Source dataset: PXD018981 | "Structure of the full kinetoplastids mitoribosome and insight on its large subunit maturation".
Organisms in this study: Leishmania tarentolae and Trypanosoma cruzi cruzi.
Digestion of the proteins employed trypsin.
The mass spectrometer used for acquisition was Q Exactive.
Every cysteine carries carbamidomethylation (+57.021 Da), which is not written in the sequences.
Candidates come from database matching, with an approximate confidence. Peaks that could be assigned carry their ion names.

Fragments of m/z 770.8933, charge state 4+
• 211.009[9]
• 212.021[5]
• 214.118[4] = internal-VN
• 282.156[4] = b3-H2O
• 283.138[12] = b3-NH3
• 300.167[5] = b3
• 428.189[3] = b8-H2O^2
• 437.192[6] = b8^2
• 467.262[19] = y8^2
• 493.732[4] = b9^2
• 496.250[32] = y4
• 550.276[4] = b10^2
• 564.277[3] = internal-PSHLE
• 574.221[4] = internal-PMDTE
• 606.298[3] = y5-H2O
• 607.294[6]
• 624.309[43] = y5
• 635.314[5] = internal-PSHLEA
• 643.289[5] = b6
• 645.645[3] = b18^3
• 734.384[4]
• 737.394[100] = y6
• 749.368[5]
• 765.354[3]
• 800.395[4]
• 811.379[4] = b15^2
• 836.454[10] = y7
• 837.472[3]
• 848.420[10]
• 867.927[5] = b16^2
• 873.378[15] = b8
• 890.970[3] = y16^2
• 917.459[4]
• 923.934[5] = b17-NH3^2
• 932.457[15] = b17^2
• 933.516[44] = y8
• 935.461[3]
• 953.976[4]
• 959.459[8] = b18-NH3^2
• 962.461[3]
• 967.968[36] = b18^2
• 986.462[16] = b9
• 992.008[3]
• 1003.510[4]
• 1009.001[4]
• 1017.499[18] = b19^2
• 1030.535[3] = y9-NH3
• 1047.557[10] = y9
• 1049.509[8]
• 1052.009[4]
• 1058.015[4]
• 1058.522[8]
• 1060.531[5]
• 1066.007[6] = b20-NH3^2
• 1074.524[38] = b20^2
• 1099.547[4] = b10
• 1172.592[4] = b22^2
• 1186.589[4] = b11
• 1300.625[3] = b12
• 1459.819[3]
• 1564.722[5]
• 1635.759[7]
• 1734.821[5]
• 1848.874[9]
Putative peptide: NGKPMDTELLSNPSHLEAVNPVLQGYTR, 99%
Mods: none
Molecular formula: C133H214N38O44S
Mass error: +1.4 ppm
Explained intensity: 79%
Residues the ladder does not order: N1-K3, P4-D6, T7-E8, P13-H15, G25-R28